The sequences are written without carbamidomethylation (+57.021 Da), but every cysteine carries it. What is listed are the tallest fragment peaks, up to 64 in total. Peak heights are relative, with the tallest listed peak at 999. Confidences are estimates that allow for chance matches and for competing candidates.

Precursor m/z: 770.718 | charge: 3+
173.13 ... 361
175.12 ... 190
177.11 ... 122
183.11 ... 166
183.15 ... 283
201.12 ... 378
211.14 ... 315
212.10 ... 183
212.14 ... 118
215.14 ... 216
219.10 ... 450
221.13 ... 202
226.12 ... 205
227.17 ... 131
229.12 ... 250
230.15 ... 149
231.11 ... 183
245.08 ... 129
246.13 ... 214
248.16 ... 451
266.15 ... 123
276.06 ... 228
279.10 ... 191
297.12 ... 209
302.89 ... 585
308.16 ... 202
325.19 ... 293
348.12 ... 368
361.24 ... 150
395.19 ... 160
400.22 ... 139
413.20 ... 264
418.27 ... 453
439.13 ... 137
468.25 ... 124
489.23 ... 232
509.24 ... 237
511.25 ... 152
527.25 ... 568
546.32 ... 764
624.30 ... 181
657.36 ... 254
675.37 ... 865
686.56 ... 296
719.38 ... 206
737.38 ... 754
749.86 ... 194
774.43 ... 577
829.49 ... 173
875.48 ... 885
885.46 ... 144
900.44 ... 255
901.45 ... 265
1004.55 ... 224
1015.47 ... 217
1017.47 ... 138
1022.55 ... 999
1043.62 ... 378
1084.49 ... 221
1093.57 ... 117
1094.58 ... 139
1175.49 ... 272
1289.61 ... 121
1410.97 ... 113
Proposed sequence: NPLSDPLYDCIFTVEGAGLTK (very strong)
Modified residues: only the fixed ones | Chemical formula: C103H160N24O34S | Share of listed intensity explained: 66% | Bonds covered: 16 of 20 | Source protein: Protein-glutamine gamma-glutamyltransferase 2 (Tgm2, P21981) | Taxon: Mus musculus | Neutral mass: 2309.132 Da | Stretches of unproven order: N1-P2, S4-D5, G16-A17, T20-K21
Peak identities: 183.15 PL-CO internal, 201.12 y4-NH3++, 211.14 PL internal, 212.10 b2, 215.14 LT internal, 229.12 VE internal, 230.15 y2-H2O, 248.16 y2, 276.06 DC internal, 279.10 YD internal, 308.16 b3-NH3, 325.19 b3, 361.24 y3, 395.19 b4-NH3, 413.20 PLSD internal, 418.27 y4, 439.13 YDC internal, 489.23 DPLY internal, 509.24 b5-H2O, 527.25 b5, 546.32 y6, 624.30 b6, 657.36 y7-H2O, 675.37 y7, 719.38 b7-H2O, 737.38 b7, 774.43 y8, 875.48 y9, 900.44 b8, 901.45 b8 isotope, 1004.55 y10-H2O, 1015.47 b9, 1022.55 y10, 1175.49 b10

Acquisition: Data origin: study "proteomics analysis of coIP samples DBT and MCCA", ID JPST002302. The sample comes from Mus musculus. Conditions of this sample: treatment: IgG control pull-down. Protein digestion was performed with trypsin. Instrument: Q Exactive (fragmentation by HCD).